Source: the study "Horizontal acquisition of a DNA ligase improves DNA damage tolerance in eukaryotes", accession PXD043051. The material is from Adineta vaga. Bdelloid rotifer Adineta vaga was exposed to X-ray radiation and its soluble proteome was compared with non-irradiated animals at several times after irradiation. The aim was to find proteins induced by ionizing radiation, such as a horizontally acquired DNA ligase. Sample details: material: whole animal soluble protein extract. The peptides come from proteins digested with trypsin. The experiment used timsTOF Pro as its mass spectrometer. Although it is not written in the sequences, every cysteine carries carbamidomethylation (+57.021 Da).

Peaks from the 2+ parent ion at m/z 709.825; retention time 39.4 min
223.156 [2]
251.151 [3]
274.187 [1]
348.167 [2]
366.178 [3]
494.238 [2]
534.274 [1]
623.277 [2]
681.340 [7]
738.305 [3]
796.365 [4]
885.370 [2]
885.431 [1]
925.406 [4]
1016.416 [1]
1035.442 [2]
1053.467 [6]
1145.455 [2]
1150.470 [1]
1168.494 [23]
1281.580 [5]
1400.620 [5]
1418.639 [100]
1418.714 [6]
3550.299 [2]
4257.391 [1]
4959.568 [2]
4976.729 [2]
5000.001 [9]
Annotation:
- 274.187: y2
- 534.274: y4
- 681.340: y5
- 796.365: y6
- 925.406: y7
- 1053.467: y8
- 1168.494: y9
- 1281.580: y10
- 251.151: b2
- 366.178: b3
- 494.238: b4
- 623.277: b5
- 738.305: b6
- 885.370: b7
- 1016.416: b8
- 1145.455: b9
- 1150.470: y9-H2O
- 348.167: b3-H2O
- 223.156: a2
- 1418.639: parent
Candidate peptides:
  HIDQEDFMEVR - secure, 99%
Formula: C60H91N17O21S
Intensity explained: 85%
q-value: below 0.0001